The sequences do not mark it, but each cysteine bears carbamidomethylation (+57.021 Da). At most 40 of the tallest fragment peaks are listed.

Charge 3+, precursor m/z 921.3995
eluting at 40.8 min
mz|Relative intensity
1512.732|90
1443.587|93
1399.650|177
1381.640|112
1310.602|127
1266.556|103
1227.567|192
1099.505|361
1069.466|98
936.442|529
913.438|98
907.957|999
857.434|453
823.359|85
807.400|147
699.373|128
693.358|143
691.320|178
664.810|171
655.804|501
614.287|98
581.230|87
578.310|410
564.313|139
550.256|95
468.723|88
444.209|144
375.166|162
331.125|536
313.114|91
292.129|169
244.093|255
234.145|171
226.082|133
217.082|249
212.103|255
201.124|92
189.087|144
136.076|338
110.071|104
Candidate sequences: {"RSYEDQLSMMSDHLCSMNETLSK": "60%"}
Measured neutral mass: 2761.177 Da
Fragment assignments: H immonium 110.071 | Y immonium 136.076 | y2 234.145 | y9 1069.466 | b12 1443.587

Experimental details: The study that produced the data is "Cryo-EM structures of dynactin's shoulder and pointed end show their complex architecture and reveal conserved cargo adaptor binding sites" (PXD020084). Organism(s): Homo sapiens. Purified dynactin crosslinked with BS3, acetone precipitated, reduced, alkylated, Lys-C/trypsin digested; crosslinks enriched by SCX or peptide SEC fractionation; nanoLC on 50 cm EASY-Spray column, Orbitrap Fusion Lumos data-dependent acquisition. Experimental condition: run type: fraction series; material: purified dynactin complex from brain; treatment: BS3 crosslinking; dose: 1.5 mM BS3; time: 2 hours crosslinking at 4 °C; extract: peptide size exclusion crosslink enrichment; fraction: SEC fraction 10. Enzyme used for proteolysis: trypsin. Measured on Orbitrap Fusion Lumos.